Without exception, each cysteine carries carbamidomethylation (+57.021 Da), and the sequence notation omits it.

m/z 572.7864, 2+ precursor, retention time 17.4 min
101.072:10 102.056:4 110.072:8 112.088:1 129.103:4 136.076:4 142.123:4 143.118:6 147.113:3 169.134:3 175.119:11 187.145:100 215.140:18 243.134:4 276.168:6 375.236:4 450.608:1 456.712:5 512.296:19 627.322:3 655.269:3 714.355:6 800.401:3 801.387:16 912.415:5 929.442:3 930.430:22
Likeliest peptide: TLESSN[+0.9840]HVTR
Probability: 99%
Runners-up: none in contention
Modifications: deamidation on N6
Elemental formula: C46H77N15O19
Error: +5.4 ppm
Matched intensity: 84%
Bonds covered: 8 of 9
Protein match: Alpha-2-macroglobulin (A2M, F6RI47)
Protein positions: 1400-1409
Residues whose order the peaks leave open: T1-L2
Labelled peaks:
  175.12 y1
  276.17 y2
  375.24 y3
  512.30 y4
  627.32 y5
  714.36 y6
  801.39 y7
  930.43 y8
  215.14 b2
  912.42 y8-18
  456.71 y8-18(2+)
  187.15 a2
  243.13 internal-LE
  102.06 immonium E
  110.07 immonium H
  112.09 immonium R-17

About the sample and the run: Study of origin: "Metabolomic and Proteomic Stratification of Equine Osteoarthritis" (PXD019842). The biological source of the sample is Equus caballus. Conditions of this sample: material: synovial fluid; extract: native (no depletion). Digestion: trypsin. Acquired on Q Exactive.